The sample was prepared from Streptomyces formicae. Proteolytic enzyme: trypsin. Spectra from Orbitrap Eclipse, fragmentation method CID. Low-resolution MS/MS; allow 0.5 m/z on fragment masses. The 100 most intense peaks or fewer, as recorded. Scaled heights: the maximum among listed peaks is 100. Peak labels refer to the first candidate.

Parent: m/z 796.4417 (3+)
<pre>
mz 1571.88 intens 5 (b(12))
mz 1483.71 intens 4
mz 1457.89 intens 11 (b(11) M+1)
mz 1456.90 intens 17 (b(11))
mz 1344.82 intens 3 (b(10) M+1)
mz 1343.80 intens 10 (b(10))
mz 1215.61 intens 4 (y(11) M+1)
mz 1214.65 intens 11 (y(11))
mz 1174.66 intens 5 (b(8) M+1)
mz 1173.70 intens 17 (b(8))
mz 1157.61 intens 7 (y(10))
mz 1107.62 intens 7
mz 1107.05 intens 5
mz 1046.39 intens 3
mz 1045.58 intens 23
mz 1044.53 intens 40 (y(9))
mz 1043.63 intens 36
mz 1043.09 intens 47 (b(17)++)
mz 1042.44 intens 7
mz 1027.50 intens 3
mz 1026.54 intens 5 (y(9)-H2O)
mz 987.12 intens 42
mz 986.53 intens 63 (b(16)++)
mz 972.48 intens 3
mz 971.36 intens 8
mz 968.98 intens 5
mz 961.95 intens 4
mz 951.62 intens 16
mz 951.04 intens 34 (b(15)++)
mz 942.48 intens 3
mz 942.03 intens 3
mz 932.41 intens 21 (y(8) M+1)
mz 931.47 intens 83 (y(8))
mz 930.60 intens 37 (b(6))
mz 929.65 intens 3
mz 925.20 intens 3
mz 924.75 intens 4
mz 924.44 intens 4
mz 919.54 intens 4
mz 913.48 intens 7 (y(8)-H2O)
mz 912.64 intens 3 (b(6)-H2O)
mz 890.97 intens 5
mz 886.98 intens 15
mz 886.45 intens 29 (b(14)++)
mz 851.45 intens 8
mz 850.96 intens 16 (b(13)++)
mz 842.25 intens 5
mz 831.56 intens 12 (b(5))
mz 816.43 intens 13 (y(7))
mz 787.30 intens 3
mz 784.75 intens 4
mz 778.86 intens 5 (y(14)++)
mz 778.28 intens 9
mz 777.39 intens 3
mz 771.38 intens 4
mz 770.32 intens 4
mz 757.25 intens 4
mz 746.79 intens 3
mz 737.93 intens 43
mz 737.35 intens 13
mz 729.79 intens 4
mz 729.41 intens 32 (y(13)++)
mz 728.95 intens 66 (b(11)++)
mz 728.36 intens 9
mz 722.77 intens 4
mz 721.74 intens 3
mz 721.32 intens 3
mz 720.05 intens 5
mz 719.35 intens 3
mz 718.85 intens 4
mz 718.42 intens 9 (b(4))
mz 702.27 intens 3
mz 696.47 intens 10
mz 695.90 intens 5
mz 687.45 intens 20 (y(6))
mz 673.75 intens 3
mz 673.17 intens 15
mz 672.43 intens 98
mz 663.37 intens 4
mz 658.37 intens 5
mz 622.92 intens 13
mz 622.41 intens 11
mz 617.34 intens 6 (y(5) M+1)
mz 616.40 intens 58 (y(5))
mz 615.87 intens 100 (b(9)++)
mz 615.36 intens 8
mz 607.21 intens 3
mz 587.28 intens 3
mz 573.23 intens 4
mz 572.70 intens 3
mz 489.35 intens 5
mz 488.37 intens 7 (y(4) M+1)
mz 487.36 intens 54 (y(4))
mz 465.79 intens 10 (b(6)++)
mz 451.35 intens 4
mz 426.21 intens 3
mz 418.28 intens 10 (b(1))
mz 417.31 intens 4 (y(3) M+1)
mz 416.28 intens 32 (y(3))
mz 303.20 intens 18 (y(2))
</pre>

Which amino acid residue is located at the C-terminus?
Arginine (R)

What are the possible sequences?
(+304.21)-IATQLVDQGLIDEAEALQR
Confidence in the match: 0.99

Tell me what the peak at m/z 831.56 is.
The peak at m/z 831.56 is assigned to b(5), which represents the first 5 residues (IATQL), charge 1+.